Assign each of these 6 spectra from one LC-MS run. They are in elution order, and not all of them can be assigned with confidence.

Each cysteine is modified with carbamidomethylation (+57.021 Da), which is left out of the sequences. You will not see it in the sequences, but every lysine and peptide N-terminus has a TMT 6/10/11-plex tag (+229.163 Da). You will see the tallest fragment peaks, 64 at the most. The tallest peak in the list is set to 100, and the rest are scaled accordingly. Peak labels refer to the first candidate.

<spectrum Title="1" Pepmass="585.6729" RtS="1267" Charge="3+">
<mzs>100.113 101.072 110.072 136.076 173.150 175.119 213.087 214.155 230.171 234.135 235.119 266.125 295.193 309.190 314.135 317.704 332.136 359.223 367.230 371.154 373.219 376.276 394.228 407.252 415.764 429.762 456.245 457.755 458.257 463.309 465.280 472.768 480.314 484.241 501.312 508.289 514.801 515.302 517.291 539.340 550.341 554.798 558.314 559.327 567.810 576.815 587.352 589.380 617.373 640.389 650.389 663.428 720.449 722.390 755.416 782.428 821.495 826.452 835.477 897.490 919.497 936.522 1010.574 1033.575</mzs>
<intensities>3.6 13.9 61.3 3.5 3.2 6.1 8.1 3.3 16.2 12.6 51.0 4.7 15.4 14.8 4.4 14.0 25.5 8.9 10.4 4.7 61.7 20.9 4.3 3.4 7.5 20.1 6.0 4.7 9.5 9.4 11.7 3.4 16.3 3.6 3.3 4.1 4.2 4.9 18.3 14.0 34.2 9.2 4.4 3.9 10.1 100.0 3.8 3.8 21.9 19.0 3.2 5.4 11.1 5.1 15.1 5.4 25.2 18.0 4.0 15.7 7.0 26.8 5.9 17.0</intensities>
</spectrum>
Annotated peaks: y1+ 376.28 | y2+ 539.34 | y3+ 640.39 | y4+ 755.42 | y5+ 826.45 | y6+ 897.49 | y7+ 1010.57 | b1+ 367.23 | b2+ 480.31 | b3+ 617.37 | b3++ 309.19 | b4++ 373.22 | b5++ 429.76 | b6++ 465.28 | b8++ 558.31 | a3+ 589.38 | Q immonium 101.07 | H immonium 110.07 | Y immonium 136.08 | whole tag 230.17
Candidate: HLHQLAADTYK
Probability correct: 0.99
Mods: only the fixed ones | Precursor mass error: +5.0 ppm | Share of listed intensity explained: 41% | Observed mass: 1753.997 Da | Termini: one end was not made by the enzyme | Residues whose order the peaks leave open: none

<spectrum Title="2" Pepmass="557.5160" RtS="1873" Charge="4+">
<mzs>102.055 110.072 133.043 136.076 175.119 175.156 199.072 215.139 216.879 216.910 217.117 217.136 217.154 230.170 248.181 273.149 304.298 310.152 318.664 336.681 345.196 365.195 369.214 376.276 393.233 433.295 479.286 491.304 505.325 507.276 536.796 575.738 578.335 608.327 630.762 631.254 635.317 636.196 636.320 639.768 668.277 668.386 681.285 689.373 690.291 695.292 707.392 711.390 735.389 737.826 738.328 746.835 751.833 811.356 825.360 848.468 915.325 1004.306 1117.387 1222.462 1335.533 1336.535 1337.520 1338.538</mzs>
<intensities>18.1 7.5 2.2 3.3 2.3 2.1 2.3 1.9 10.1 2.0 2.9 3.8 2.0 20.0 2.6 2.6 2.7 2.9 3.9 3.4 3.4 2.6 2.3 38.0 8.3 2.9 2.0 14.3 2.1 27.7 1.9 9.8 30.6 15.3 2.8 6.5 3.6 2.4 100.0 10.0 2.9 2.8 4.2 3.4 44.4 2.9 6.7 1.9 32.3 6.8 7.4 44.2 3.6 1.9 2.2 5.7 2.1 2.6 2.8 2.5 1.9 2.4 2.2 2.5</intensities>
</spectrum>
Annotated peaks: y1+ 376.28 | y2+ 491.30 | y3+ 578.34 | y7++ 575.74 | y8++ 639.77 | y9++ 690.29 | y10++ 746.84 | b1+ 393.23 | b2+ 507.28 | b3+ 636.32 | b4+ 735.39 | b5+ 848.47 | y8-H2O++ 630.76 | y8-NH3++ 631.25 | y9-H2O++ 681.29 | y10-H2O++ 737.83 | a2+ 479.29 | a3+ 608.33 | a4+ 707.39 | int(LT) 215.14 | E immonium 102.06 | C(cam) immonium 133.04 | Y immonium 136.08 | whole tag 230.17 | y10-H2O++ isotope 738.33
Candidate: YNEVLTQCCTESDK + a sodium ion in place of a proton (+21.982 Da) (site open)
Probability correct: 0.90
Observed mass: 2226.035 Da

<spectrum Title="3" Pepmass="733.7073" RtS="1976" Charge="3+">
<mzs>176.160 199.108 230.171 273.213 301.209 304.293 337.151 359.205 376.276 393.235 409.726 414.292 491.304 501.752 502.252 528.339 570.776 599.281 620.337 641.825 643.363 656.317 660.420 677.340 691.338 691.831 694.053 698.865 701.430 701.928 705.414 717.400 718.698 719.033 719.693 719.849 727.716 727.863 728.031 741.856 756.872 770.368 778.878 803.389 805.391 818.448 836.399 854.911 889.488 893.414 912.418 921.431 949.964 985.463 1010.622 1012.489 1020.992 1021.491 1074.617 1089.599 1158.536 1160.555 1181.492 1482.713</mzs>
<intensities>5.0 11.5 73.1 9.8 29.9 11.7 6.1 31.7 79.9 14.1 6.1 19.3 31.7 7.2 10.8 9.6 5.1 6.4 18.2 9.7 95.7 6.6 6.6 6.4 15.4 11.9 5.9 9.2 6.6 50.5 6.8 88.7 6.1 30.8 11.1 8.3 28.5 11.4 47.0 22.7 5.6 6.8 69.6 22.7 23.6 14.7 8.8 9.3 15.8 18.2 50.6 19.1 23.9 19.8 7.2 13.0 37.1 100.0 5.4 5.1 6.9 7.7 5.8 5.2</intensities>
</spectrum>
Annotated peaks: nothing assigned
Candidate: no confident match
Observed mass: 2198.100 Da

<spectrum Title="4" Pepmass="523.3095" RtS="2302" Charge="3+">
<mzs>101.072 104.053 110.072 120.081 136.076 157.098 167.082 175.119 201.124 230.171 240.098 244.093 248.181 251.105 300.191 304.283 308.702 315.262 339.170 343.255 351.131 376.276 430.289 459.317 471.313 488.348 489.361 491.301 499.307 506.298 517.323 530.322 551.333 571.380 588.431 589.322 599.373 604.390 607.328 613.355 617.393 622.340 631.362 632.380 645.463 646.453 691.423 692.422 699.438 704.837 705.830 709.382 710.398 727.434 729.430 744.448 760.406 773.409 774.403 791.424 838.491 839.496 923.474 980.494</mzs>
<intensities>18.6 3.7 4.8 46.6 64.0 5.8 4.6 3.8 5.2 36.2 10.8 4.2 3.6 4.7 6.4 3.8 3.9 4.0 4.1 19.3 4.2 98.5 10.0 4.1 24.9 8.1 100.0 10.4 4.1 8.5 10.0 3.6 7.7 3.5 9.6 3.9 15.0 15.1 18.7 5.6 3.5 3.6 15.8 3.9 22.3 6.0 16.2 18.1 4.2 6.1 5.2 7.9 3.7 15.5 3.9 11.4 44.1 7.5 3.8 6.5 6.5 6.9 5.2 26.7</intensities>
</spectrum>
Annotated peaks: y1+ 376.28 | y2+ 489.36 | y3+ 588.43 | y4+ 645.46 | b2+ 430.29 | b3+ 517.32 | b5+ 760.41 | b6+ 923.47 | b7+ 980.49 | b3-H2O+ 499.31 | int(GV) 157.10 | int(LS) 201.12 | int(QN[+0.9840]) 244.09 | Q immonium 101.07 | Y immonium 136.08 | whole tag 230.17
Candidate: SLSQN[+0.9840]YGVLK
Probability correct: 0.90
Other contenders: SLSQ[+0.9840]NYGVLK, probability 0.05
Localization is not certain.
Mods: deamidation on N5 | Precursor mass error: +2.8 ppm | Share of listed intensity explained: 53% | Observed mass: 1566.907 Da | Residues whose order the peaks leave open: S1-L2, Q4-N5

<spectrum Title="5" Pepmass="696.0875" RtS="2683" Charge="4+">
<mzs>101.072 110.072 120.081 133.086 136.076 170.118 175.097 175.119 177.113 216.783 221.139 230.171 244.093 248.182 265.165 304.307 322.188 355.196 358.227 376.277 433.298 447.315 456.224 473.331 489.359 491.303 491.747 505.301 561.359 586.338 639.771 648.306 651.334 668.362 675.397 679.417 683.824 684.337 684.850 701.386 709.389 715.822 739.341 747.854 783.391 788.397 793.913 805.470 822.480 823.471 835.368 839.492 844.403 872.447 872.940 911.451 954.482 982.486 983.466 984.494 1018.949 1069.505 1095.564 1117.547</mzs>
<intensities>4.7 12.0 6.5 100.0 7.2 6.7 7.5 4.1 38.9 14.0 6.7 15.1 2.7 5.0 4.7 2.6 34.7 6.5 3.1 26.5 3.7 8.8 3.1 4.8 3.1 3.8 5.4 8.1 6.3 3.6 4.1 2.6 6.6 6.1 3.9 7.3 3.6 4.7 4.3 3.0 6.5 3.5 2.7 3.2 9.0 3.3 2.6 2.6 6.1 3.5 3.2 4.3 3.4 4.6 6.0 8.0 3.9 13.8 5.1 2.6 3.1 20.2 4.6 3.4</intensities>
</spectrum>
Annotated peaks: y1+ 376.28 | y2+ 447.32 | y3+ 561.36 | y4+ 675.40 | y11++ 715.82 | b1+ 358.23 | b2+ 505.30 | b3+ 668.36 | b4+ 783.39 | b5+ 911.45 | b6+ 982.49 | b7+ 1095.56 | y11-CH4SO++ 683.82 | y13-NH3++ 835.37 | b3-NH3+ 651.33 | Q immonium 101.07 | F immonium 120.08 | Y immonium 136.08 | whole tag 230.17
Candidate: QFYDQALQQAVM[+15.9949]DDDANNAK + a sodium ion in place of a proton (+21.982 Da) (site open)
Probability correct: 0.90
Observed mass: 2780.321 Da

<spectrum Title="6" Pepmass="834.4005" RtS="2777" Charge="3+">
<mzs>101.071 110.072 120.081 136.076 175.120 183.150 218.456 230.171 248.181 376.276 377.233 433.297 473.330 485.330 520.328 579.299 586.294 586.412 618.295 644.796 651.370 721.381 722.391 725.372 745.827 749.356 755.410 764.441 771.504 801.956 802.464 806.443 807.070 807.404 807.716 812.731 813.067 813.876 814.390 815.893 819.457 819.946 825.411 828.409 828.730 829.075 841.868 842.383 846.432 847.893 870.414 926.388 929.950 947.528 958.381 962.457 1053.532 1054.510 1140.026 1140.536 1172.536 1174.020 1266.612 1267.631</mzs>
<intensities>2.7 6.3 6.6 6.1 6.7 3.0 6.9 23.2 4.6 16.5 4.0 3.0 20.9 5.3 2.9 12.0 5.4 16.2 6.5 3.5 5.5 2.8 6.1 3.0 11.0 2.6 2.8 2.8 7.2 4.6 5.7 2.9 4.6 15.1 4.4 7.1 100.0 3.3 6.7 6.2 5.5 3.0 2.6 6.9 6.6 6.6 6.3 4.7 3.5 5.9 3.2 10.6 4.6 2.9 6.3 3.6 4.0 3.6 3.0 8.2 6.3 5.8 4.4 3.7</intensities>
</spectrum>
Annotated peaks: y1+ 376.28 | y2+ 473.33 | y3+ 586.41 | y8++ 618.30 | y13++ 847.89 | b1+ 377.23 | b3+ 579.30 | b5+ 807.40 | b10+ 1266.61 | y8-CH4SO++ 586.29 | y13-CH4SO++ 815.89 | precursor-CH4SO+++ 813.07 | precursor-NH3+++ 828.73 | F immonium 120.08 | Y immonium 136.08 | whole tag 230.17
Candidate: FSDLDSASVDSDM[+15.9949]YDLPK and a sodium ion in place of a proton (+21.982 Da), position not fixed by the fragments
Probability correct: 0.40
Observed mass: 2500.180 Da

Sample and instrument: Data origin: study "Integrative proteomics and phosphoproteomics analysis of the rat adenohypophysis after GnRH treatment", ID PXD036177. The sample material stems from Rattus norvegicus. Conditions of this sample: material: adenohypophysis; multiplexed conditions: negative control and GnRH (gonadorelin) treated. Enzyme: trypsin. The spectra come from Q Exactive HF, and fragmentation was by HCD.